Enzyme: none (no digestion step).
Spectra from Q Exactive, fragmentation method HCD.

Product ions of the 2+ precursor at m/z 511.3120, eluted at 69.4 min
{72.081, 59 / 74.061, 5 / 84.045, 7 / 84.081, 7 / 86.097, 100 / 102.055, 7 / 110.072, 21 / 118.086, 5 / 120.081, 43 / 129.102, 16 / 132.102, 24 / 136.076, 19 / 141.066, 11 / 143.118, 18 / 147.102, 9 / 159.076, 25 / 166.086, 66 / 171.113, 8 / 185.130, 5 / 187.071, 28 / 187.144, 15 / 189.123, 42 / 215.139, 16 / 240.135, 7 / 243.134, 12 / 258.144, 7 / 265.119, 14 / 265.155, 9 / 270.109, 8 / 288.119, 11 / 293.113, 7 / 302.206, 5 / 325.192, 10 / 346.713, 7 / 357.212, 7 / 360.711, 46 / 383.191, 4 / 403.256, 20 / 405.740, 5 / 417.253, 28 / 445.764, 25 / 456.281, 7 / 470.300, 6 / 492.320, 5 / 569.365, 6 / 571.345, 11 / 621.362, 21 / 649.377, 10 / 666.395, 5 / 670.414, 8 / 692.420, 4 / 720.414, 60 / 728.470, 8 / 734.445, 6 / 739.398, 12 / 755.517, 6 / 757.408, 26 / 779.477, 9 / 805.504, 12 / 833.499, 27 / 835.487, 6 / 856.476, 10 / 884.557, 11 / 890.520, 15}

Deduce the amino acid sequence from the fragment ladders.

Given a precursor m/z of 511.3120 and a charge of 2+, the neutral mass equals 1020.609 Da.

y ions, from the C-terminus, starting at water plus a proton (19.018):
y1 132.102: +113.084 = L/I
y2 189.123: +57.021 = G
y3 302.206: +113.083 = L/I
y ion 755.517: +453.311 = an unread stretch
y ion 884.557: +129.040 = E
From: last y ion; to: whole peptide (MH+); difference: 137.06 = H

b series, N-terminal residue first, counted from a proton (1.007):
b ion 649.377: +648.370 = an unread stretch
b ion 720.414: +71.037 = A
b ion 833.499: +113.085 = L/I
b ion 890.520: +57.021 = G
Last b ion to MH+ minus water: 113.09 = L/I

The complement of y 755.517 lies 382.27 from b 649.377: an unread stretch

Reading, N- to C-terminus: HE(382.27 Da)ALGL (unresolved stretches are given as masses). L stands for leucine or isoleucine, which have the same mass.

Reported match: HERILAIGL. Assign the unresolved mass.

- RIL: calculated 382.269, observed 382.27
The peptide's calculated mass is 1020.608 Da.

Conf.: 99%
Ions assigned:
84.045	Imm-E-H2O
86.097	Imm-L/I
102.055	Imm-E
110.072	Imm-H
132.102	y1
171.113	y2-H2O
189.123	y2
302.206	y3
325.192	b5²⁺
360.711	b6²⁺
417.253	b7²⁺
445.764	b8²⁺
649.377	b5
692.420	a6
720.414	b6
755.517	y7
805.504	a7
833.499	b7
884.557	y8
890.520	b8
Probable second peptide in the scan: GETIEKVVF, charge 2, m/z 511.28; its peaks: y1 166.086, b2 187.071, y2 265.155, b3 288.119, y4 492.320, y5 621.362, y6 734.445, b7 757.408, y7 835.487, b8 856.476